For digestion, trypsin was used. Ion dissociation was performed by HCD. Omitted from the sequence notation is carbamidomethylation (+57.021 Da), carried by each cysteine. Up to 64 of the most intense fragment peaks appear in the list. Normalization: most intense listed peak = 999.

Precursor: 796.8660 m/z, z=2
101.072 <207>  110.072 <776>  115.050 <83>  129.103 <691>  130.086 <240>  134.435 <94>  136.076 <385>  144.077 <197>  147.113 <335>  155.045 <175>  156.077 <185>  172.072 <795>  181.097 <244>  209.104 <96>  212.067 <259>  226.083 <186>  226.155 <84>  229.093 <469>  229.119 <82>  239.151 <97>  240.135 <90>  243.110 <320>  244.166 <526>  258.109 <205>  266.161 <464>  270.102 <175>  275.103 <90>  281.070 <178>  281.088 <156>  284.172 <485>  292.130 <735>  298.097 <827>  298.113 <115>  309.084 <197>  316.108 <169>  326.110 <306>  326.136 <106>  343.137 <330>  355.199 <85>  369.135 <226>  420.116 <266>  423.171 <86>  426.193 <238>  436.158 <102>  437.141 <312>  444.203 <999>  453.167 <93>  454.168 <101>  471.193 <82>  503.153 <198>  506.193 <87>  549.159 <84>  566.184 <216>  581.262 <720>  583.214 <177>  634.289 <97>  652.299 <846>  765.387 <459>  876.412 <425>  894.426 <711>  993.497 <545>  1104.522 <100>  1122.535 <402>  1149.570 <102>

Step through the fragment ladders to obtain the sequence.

The precursor sits at m/z 796.8660 with charge 2+, so the neutral mass is 1591.717 Da.

In the y series, reading runs from the C-terminus and begins at water plus a proton (19.018):
y1 147.113: +128.095 = K
y2 284.172: +137.059 = H
y3 444.203: +160.031 = C(+57.02)
y4 581.262: +137.059 = H
y5 652.299: +71.037 = A
y6 765.387: +113.088 = L/I
y7 894.426: +129.039 = E
y8 993.497: +99.071 = V
y9 1122.535: +129.038 = E
Gap from the last y ion to MH+: 470.19 = an unresolved gap

Series: b; read from: N-terminus; start: a proton (1.007):
b2 172.072: +171.065 = a gap, perhaps G + N
b3 229.093: +57.021 = G
b4 343.137: +114.044 = N
b5 471.193: +128.056 = Q

What the steps support is <171.065>GNQEVELAHCHK; they leave the rest open. L = Leu or Ile.

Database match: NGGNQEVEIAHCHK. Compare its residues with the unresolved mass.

171.065 = NG (calculated 171.064)
Total: 1591.716 Da calculated, 1591.717 Da from the precursor.

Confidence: high, 99%
Annotated peaks: 444.20 = y(3) | 652.30 = y(5) | 298.10 = internal HC | 172.07 = b(2) | 110.07 = immonium H | 581.26 = y(4) | 894.43 = y(7) | 129.10 = y(1)-H2O | 993.50 = y(8) | 284.17 = y(2) | 229.09 = b(3) | 266.16 = y(2)-H2O | 765.39 = y(6) | 876.41 = y(7)-H2O | 1122.54 = y(9) | 147.11 = y(1) | 343.14 = b(4) | 243.11 = internal NQ | 326.11 = b(4)-NH3 | 212.07 = b(3)-NH3 | 130.09 = y(1)-NH3 | 426.19 = y(3)-H2O | 369.14 = internal AHC | 101.07 = immonium Q | 258.11 = internal QE | 144.08 = a(2) | 583.21 = b(6)-NH3 | 270.10 = internal HC-CO | 155.05 = b(2)-NH3 | 454.17 = b(5)-NH3 | 1104.52 = y(9)-H2O | 209.10 = internal AH | 506.19 = internal AHCH | 115.05 = internal GG | 229.12 = internal EV | 471.19 = b(5)